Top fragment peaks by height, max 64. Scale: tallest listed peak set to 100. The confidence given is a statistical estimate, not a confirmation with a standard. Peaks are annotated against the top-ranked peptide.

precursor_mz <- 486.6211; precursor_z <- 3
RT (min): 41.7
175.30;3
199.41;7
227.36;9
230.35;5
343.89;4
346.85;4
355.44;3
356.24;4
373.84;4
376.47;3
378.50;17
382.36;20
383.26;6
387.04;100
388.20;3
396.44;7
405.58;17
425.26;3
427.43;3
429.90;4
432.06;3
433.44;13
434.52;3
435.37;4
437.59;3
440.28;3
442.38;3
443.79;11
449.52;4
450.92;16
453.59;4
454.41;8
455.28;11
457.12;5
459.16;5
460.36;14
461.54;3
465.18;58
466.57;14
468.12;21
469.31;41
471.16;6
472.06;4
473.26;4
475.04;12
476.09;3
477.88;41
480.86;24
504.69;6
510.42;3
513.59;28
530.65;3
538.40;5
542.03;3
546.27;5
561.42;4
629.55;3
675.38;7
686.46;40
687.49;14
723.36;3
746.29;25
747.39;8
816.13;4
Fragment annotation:
y2: 433.44
y3: 561.42
y4: 675.38
y5^2: 387.04
y7^2: 450.92
b5: 686.46
b8^2: 513.59
precursor-H2O^3: 480.86
y2 13C: 434.52
b5 13C: 687.49
Ranked matches:
- K(+229.16)AEGAPNQGK(+229.16) (40%)
Precursor neutral mass: 1456.841 Da

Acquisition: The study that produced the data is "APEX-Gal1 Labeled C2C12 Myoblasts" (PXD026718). Source species: Mus musculus. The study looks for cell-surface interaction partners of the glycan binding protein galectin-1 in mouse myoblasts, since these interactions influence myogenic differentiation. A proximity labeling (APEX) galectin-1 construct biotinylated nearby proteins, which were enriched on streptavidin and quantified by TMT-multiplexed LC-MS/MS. The sample: strain: C2C12; material: myoblast cells; treatment: APEX-galectin-1 proximity labeling; extract: streptavidin enrichment of biotinylated proteins. For digestion, trypsin was used. Instrument used: Orbitrap Fusion. Fragmentation used: CID. Expect fragment mass errors of up to 0.5 m/z.